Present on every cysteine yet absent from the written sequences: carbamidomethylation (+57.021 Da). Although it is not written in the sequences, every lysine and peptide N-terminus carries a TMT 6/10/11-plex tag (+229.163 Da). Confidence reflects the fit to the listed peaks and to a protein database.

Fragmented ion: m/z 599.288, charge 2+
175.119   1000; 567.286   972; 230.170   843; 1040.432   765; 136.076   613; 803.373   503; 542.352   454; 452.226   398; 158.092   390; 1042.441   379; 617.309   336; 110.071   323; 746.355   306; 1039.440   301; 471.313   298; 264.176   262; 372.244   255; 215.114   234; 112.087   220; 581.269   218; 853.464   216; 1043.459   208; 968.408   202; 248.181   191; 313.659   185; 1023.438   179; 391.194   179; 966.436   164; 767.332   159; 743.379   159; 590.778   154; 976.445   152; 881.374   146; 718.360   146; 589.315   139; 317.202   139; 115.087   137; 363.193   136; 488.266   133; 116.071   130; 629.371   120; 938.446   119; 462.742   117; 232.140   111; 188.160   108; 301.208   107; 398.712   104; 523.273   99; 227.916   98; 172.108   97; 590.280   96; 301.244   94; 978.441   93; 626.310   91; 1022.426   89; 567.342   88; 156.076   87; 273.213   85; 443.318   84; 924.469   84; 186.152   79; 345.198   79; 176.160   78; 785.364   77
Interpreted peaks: {"y1+ +R": 175.119, "y2+ +G": 232.140, "y4+ +GY": 452.226, "y5+ +E": 581.269, "y7+ +GE": 767.332, "y8+ +N": 881.374, "b1+ +S": 317.202, "b3+ +NG": 488.266, "b4+ +E": 617.309, "b5+ +E": 746.355, "b6+ +G": 803.373, "b7+ +Y": 966.436, "y1-NH3+": 158.092, "y2-NH3+": 215.114, "b6-H2O+": 785.364, "a4+": 589.315, "a5+": 718.360, "a7+": 938.446, "prec-H2O++": 590.280, "prec-NH3++": 590.778, "immonium R-NH3": 112.087, "immonium Y": 136.076, "cleaved tag": 230.170}
First choice: SNGEEGYGR
Confidence in the match: 0.99
PTMs: only the fixed ones
Formula: C46[13C]4H77N14[15N]O19
Matched intensity: 45%
Bonds covered: 8 of 8
Protein: Anaphase-promoting complex subunit 5 (ANAPC5, Q9UJX4)
Organism: Homo sapiens
Neutral mass: 1196.561 Da

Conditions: Organism of origin: Homo sapiens. Cleavage enzyme: trypsin. Peptides were fragmented with HCD.